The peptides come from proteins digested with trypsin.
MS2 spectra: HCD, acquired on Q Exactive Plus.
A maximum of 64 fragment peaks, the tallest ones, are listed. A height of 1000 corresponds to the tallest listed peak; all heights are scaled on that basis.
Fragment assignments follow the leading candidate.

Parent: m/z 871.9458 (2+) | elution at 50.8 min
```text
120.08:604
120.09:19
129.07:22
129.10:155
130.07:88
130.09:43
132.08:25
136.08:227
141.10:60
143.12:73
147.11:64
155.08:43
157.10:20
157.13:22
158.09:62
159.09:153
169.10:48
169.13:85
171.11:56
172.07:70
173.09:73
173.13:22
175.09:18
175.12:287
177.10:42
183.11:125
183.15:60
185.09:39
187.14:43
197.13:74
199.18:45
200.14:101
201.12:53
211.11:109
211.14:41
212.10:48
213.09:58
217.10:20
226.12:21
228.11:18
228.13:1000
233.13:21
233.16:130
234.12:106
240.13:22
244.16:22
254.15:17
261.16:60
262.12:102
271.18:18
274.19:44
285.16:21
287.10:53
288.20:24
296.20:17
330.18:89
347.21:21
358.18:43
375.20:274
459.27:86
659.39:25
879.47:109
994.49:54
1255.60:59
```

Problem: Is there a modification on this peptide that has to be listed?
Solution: No, nothing to report.

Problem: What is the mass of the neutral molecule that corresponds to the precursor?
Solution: The m/z less the proton mass (1.00728), all multiplied by 2, is 1741.877 Da.

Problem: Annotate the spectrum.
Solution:
ion	m/z
y1	175.12
y2	288.20
y4	459.27
y6	659.39
y8	879.47
y9	994.49
y12	1255.60
b2	228.13
b3	375.20
y1-NH3	158.09
y2-NH3	271.18
b2-NH3	211.11
b3-NH3	358.18
a2	200.14
a3	347.21
internal VG-CO	129.10
internal LG-CO	143.12
internal VG	157.10
internal LG	171.11
internal GN	172.07
internal TV-CO	173.13
internal TV-H2O	183.11
internal TV	201.12
internal FL-CO	233.16
internal NF-CO	234.12
internal FL	261.16
internal NF	262.12
internal GNL	285.16
imm(F)	120.08
imm(Y)	136.08

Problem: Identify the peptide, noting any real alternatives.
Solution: {"INFLGGFDGYTVGNLR": "very high, 99%"}